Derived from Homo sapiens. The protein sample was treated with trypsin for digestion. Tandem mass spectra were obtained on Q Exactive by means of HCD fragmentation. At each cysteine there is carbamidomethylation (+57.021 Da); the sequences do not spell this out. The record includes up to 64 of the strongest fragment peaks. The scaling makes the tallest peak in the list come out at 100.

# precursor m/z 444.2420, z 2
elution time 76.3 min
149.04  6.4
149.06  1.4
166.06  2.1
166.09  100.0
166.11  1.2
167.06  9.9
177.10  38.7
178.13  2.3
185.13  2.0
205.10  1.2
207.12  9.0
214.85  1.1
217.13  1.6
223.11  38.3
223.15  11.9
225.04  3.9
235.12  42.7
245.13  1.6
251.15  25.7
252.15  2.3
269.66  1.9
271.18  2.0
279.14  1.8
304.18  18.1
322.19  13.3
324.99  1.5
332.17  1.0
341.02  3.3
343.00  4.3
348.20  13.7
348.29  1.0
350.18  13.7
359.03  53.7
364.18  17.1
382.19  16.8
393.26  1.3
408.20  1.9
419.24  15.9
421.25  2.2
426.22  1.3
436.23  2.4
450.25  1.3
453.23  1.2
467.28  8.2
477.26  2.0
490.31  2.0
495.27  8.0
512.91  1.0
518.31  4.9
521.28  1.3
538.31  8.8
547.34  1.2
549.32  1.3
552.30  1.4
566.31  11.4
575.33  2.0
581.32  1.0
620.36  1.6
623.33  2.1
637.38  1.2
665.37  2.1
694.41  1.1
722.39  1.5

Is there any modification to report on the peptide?
None to report.

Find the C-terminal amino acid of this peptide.
That is phenylalanine (F).

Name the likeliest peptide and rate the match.
FPHLAVGF - firm, 99%

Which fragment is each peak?
- 166.09: y1
- 223.11: y2
- 364.18: b3-H2O
- 382.19: b3
- 419.24: int. PHLA
- 348.20: int. PHL
- 322.19: y6^2
- 566.31: b5
- 538.31: a5
- 467.28: a4
- 495.27: b4
- 518.31: int. PHLAV
- 421.25: int. HLAV
- 665.37: b6
- 477.26: b4-H2O
- 217.13: a2
- 245.13: b2
- 722.39: b7
- 637.38: a6
- 205.10: y2-H2O